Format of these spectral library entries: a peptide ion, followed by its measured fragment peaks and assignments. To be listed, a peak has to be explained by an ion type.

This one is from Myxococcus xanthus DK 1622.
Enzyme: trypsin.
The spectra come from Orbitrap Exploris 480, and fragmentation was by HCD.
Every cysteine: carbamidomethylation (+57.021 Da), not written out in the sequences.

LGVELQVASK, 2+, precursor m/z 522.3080
270.180	145	b3
286.139	124	int(GVE)
305.183	228	y3
399.225	152	b4
404.252	198	y4
437.257	66	y8^2
470.260	51	int(VELQ)
514.298	49	y5-18
515.286	91	y5-17
532.307	293	y5
645.394	574	y6
756.432	117	y7-18
774.439	999	y7
873.501	305	y8
930.525	930	y9
Probability correct: 99%